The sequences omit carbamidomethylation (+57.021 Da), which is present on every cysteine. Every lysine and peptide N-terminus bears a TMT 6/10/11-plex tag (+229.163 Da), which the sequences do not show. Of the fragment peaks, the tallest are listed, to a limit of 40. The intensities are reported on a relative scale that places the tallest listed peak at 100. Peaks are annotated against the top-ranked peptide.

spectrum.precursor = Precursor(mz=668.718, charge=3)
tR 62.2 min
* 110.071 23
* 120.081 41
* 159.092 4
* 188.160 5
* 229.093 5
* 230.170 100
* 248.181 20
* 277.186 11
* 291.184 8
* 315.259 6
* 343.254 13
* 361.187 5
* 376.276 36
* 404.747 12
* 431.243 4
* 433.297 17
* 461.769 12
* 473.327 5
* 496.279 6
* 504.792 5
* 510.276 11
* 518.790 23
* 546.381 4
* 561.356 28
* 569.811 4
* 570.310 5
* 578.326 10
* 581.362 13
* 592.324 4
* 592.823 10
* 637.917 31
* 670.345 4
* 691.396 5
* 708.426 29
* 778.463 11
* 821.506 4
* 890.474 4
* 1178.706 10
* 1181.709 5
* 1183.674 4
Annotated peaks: 376.276 y1 +K | 561.356 y3 +GQ | 708.426 y4 +F | 821.506 y5 +L | 343.254 b1 +I | 581.362 b3 +TH | 291.184 b3^2+ | 404.747 b5^2+ +LN | 461.769 b6^2+ +N | 518.790 b7^2+ +N | 592.324 b8^2+ +F | 691.396 y4-NH3 | 510.276 b7-NH3^2+ | 315.259 a1 | 229.093 internal NN | 110.071 imm. H | 120.081 imm. F | 230.170 whole tag
Best hit: ITHLNNNFLFGQK
Confidence: secure, 99%
Other possibilities: none
Modifications: only the fixed ones; Molecular formula: C87[13C]8H148N22[15N]2O23; Calculated mass: 2003.1358 Da; Share of listed intensity explained: 67%; Bond coverage: 9 of 12; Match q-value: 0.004; Protein: Heterogeneous nuclear ribonucleoprotein L (HNRNPL, A0A669BZE7); Protein positions: 389-401; Peptide ends: one end was not made by the enzyme; Residues the ladder does not order: T2-H3, L4-N5, G11-Q12

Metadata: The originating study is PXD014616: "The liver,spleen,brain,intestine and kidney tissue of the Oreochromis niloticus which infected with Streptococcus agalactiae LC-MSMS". The biological material was derived from Oreochromis niloticus niloticus. Experimental condition: fraction: 10. The proteins underwent trypsin digestion. Instrument used: Q Exactive. Fragmentation used: HCD.